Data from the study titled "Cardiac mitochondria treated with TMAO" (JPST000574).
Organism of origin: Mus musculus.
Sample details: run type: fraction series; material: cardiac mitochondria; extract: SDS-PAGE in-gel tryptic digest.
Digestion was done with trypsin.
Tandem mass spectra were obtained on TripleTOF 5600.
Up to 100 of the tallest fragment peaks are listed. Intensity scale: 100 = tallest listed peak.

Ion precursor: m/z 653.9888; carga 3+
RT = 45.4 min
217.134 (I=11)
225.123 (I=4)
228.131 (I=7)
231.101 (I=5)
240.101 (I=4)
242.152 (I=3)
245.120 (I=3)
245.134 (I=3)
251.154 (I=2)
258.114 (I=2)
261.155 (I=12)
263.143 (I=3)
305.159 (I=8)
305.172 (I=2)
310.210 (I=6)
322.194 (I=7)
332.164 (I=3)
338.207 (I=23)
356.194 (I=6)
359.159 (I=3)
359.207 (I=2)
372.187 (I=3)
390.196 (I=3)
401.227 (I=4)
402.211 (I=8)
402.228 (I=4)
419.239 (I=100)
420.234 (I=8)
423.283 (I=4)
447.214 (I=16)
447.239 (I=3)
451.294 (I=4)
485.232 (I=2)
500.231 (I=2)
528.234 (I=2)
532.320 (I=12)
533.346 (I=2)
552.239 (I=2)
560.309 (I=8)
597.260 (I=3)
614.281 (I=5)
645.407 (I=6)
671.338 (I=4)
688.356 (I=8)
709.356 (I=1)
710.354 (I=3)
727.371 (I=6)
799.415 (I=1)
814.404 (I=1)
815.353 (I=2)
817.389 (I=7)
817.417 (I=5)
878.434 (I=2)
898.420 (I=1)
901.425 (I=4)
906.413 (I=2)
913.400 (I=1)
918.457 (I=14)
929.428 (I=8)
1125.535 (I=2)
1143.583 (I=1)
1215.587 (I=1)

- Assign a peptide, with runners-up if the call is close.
  NLQEEISDLTEQLGEGGK
Estimated probability: 99%

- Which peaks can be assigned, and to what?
  y3 261.16
y4 390.20
y5 447.21
y6 560.31
y7 688.36
y8 817.42
y9 918.46
b2 228.13
b3 356.19
b4 485.23
b5 614.28
b6 727.37
b7 814.40
b8 929.43
y4-H2O 372.19
y7-NH3 671.34
y9-NH3 901.43
y12-H2O 1215.59
b5-NH3 597.26
b6-H2O 709.36
b10-H2O 1125.54
internal TEQ 359.16

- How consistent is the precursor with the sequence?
  Using the theoretical m/z of 653.9884, one obtains an error of +0.7 ppm.

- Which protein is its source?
  Myosin-6 (Myh6, Q02566), residues 1506 to 1523.

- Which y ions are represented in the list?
  y3, y4, y5, y6, y7, y8 and y9.